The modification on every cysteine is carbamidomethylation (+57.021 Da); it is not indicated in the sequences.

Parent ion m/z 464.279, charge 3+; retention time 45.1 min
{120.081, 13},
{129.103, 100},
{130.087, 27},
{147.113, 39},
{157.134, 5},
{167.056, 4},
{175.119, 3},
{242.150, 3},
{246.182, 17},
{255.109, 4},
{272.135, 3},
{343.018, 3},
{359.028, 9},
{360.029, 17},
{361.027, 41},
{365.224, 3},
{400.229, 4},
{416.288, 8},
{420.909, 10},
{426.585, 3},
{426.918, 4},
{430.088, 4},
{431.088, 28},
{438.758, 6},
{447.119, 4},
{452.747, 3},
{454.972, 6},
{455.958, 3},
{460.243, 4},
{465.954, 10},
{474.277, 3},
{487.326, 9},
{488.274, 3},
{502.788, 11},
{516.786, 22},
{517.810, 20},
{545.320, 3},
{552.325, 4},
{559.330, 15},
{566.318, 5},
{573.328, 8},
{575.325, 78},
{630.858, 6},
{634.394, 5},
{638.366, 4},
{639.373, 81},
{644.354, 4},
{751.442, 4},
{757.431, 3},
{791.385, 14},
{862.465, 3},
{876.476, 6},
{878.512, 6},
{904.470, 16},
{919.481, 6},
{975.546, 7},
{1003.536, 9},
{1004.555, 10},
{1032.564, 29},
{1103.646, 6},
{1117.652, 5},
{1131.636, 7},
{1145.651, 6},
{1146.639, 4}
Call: LKDRPFFAGLVK - 99%
Mods: none; Explained intensity: 64%; Cleavages seen: 10 of 11; Source protein: Nucleoside diphosphate kinase A (NME1, P15531); Taxon: Homo sapiens; Neutral mass: 1389.815 Da
Ions assigned: [(120.08, "F immonium"), (129.10, "y1-18"), (130.09, "y1-17"), (147.11, "y1"), (242.15, "internal AGL"), (246.18, "y2"), (272.14, "internal DR"), (400.23, "internal KDR"), (416.29, "y4"), (426.59, "y11^3"), (426.92, "y11^3 M+1"), (487.33, "y5"), (488.27, "b8^2"), (516.79, "b9^2"), (517.81, "y9^2"), (566.32, "y10-18^2"), (573.33, "b10^2"), (575.33, "y10^2"), (630.86, "y11-17^2"), (634.39, "y6"), (639.37, "y11^2"), (757.43, "b6"), (878.51, "y8"), (975.55, "b8"), (1032.56, "b9"), (1117.65, "a10"), (1131.64, "y10-18"), (1145.65, "b10")]

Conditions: Sample from Homo sapiens. The method of fragmentation was HCD.